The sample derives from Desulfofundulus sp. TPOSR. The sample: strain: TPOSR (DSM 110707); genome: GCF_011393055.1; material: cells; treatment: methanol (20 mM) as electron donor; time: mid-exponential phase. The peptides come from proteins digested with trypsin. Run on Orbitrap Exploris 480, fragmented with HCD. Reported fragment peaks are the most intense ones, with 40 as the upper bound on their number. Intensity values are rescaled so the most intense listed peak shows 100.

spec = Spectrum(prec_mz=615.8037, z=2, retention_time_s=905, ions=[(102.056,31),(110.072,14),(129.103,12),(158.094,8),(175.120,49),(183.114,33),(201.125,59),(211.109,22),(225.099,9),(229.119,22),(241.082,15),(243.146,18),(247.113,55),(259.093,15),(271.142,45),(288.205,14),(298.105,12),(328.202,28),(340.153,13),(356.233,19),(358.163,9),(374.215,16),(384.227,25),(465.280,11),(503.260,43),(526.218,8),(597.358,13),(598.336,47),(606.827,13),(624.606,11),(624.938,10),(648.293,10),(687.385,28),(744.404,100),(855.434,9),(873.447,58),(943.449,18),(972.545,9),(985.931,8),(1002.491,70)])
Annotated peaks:
m/z 175.120: y1
m/z 374.215: y3
m/z 503.260: y4
m/z 687.385: y6
m/z 744.404: y7
m/z 873.447: y8
m/z 1002.491: y9
m/z 229.119: b2
m/z 358.163: b3
m/z 158.094: y1-17
m/z 598.336: y5-18
m/z 855.434: y8-18
m/z 211.109: b2-18
m/z 340.153: b3-18
m/z 526.218: b5-18
m/z 102.056: a1
m/z 201.125: a2
m/z 241.082: internal EE-18
m/z 259.093: internal EE
Leading candidate: EVEEGALEQAR [0.99]
Elemental formula: C50H83N15O21 | Calculated monoisotopic mass: 1229.5888 Da | Precursor error: +3.3 ppm | Explained intensity: 62% | Bonds covered: 7 of 10 | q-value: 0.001 | Source protein: 3'-phosphate/5'-hydroxy nucleic acid ligase (SAMN02745219_00991, A0A1M6DNX5) | Stretches of unproven order: E1-V2, A6-L7, Q9-A10